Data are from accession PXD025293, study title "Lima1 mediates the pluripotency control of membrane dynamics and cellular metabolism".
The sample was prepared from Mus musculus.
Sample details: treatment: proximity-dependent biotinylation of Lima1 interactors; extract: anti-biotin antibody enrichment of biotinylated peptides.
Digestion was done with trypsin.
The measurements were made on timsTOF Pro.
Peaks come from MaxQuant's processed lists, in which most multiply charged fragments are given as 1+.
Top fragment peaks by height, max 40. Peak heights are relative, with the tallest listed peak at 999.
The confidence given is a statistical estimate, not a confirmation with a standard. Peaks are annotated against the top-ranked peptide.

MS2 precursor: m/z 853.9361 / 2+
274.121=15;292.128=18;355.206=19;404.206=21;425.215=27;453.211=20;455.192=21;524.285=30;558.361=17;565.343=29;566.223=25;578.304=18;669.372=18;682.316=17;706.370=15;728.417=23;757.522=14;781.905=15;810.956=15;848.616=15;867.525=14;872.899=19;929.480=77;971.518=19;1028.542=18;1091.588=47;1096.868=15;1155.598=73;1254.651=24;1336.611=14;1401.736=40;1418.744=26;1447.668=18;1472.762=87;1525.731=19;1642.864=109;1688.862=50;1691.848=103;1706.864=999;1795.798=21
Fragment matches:
- 425.215: a4
- 453.211: b4
- 558.361: y5
- 578.304: y10(2+)
- 1091.588: y10-CH4SO
- 1155.598: y10
- 1254.651: y11
- 1401.736: y12
- 1447.668: b13
- 1472.762: y13
- 1706.864: precursor
Top hit: FSAFVGQM[Oxidation]HQQGILK [strong]
Modifications: oxidation on M8; Chemical formula: C77H119N21O21S; Calculated monoisotopic mass: 1705.8610 Da; Error: -2.0 ppm; Share of listed intensity explained: 63%; Bond coverage: 6 of 14; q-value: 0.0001; Source protein: CCR4-NOT transcription complex subunit 1 (Cnot1, Q6ZQ08); Organism: Mus musculus; Measured neutral mass: 1705.858 Da; Specificity: one end was not made by the enzyme; Residues the ladder does not order: F1-S2, G6-Q10, Q11-I13, L14-K15